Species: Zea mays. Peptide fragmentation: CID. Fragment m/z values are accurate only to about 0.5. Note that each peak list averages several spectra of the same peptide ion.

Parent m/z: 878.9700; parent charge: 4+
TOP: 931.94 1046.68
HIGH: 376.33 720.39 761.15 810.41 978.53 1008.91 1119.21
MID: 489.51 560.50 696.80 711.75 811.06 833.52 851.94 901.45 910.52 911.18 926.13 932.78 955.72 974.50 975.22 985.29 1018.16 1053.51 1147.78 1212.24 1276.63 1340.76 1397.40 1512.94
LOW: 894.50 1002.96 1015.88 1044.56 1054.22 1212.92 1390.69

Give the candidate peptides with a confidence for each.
{"(tmt)-EGFESGK(tmt)DLVVTVQSAMGEEQIC(cam)ALK(tmt)": 0.99}

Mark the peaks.
1046.68: y17^2 | 376.33: y1 | 1119.21: b17^2 | 761.15: b10^2 | 810.41: b11^2 | 720.39: y4 | 974.50: b14^2 | 910.52: b13^2 | 1340.76: b21^2 | 1212.24: b19^2 | 1397.40: b22^2 | 901.45: b13-18^2 | 489.51: y2 | 1276.63: y9 | 560.50: y3 | 1512.94: b24^2 | 1018.16: b15^2 | 711.75: b9^2 | 1053.51: b16^2 | 833.52: y5 | 1147.78: b18^2 | 1044.56: b16-18^2 | 1390.69: y10-17

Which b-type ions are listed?
b9, b10, b11, b13, b14, b15, b16, b17, b18, b19, b21, b22 and b24.

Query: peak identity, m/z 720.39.
m/z 720.39 is due to y4, that is, the last 4 residues (CALK), charge 1+.